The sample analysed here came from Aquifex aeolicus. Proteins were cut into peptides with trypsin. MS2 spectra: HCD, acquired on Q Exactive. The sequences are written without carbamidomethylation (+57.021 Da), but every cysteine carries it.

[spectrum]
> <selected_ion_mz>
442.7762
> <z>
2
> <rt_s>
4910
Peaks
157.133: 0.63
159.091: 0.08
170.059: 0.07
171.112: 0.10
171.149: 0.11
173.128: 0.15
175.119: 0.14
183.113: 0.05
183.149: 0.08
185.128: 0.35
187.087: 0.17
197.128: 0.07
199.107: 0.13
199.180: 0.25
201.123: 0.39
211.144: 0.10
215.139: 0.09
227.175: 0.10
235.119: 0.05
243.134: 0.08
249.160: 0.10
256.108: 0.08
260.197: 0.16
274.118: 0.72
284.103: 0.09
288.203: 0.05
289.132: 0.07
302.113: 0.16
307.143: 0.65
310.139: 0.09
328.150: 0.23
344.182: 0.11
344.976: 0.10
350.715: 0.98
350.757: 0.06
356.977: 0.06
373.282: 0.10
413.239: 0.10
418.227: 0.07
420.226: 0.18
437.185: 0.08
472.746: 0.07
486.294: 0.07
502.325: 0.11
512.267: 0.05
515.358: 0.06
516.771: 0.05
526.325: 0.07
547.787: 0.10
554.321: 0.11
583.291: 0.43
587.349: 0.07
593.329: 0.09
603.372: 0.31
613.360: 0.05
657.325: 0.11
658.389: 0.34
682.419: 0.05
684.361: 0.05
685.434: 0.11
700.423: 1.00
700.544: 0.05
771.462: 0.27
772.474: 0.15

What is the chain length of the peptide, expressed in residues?
8 residues long.

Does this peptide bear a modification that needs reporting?
Nope.

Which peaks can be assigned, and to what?
700.423,y6
350.715,y6^2
157.133,a2
185.128,b2
603.372,y5
771.462,y7
328.150,internal PTE
260.197,y2
502.325,y4
554.321,internal PTELL
344.182,internal TEL
373.282,y3
310.139,internal PTE-H2O
512.267,b5
682.419,y6-H2O

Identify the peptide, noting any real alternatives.
1. IAPTELLK (99%)